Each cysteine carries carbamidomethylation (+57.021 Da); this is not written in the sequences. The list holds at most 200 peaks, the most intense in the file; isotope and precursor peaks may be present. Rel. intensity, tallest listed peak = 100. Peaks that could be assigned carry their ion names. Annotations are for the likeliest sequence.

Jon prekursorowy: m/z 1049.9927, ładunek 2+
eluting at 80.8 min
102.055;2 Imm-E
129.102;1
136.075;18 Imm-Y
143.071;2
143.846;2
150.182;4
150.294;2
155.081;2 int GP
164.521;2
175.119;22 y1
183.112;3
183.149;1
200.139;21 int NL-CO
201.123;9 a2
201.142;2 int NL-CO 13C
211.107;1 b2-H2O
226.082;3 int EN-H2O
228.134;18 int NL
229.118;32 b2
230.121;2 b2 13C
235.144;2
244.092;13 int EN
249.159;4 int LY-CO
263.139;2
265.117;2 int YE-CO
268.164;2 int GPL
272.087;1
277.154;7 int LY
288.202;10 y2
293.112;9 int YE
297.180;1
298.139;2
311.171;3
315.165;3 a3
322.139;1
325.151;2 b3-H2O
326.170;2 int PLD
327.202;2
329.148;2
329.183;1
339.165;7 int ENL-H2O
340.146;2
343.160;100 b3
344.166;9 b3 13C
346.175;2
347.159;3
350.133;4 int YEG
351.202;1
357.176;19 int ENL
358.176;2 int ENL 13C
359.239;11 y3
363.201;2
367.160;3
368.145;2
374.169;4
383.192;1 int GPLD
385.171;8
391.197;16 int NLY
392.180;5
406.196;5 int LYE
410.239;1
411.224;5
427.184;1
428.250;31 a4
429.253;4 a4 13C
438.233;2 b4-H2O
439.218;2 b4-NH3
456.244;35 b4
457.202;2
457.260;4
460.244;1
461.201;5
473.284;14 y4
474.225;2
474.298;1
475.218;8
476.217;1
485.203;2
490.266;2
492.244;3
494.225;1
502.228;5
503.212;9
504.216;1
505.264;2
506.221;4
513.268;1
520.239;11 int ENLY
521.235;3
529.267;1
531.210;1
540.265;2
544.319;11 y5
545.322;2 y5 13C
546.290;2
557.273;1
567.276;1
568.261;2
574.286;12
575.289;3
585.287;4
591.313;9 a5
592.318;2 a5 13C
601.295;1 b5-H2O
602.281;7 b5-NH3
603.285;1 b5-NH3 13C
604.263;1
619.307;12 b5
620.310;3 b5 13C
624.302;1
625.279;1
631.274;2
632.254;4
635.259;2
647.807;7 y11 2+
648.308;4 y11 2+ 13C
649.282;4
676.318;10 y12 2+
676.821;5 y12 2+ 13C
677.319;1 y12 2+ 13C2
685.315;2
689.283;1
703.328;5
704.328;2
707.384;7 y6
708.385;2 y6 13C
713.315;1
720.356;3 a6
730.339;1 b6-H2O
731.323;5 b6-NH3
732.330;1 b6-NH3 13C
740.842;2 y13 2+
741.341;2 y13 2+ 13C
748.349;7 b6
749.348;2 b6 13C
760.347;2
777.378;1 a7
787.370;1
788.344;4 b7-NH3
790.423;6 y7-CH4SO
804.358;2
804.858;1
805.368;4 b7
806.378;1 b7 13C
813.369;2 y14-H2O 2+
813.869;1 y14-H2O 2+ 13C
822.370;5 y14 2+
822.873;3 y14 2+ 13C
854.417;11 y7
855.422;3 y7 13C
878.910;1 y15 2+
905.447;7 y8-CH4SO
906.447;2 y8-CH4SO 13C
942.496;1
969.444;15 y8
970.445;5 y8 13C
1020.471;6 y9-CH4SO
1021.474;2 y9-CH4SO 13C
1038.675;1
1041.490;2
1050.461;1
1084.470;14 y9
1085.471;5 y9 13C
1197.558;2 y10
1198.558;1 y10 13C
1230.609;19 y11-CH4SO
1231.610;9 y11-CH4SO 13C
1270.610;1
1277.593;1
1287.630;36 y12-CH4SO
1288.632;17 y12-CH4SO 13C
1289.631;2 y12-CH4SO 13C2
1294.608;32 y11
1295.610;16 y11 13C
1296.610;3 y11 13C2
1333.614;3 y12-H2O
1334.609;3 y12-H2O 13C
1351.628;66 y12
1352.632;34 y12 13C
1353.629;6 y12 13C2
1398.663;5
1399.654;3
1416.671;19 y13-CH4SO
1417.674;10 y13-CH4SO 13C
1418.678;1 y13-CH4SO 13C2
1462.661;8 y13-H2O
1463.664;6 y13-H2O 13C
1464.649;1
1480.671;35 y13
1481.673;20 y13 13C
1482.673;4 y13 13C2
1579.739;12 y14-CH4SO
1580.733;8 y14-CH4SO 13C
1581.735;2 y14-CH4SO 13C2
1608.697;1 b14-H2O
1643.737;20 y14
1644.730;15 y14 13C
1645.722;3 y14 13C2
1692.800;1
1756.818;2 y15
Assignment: VENLYEGPLDDM[+15.9949]YANAIR - near certain
Modifications: oxidation on M12 | Molecular formula: C91H139N23O32S | Calculated mass: 2097.9677 Da | Precursor mass error: +1.5 ppm | Intensity explained: 84% | Bond coverage: 16 of 17 | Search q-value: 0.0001 | Taxon: Marchantia polymorpha | Measured neutral mass: 2097.971 Da | Order taken from the database: V1-E2

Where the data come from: The specimen is from Marchantia polymorpha. Conditions of this sample: run type: fraction series; material: thallus with rhizoids; pooled conditions: Tak-1, Tak-2, Mpfer-1, Mpmri-1; extract: strong cation exchange fractionation; fraction: SCX fraction 5. Peptides were produced with trypsin as the protease. The instrument in this experiment was Q Exactive Plus; ions were fragmented by HCD.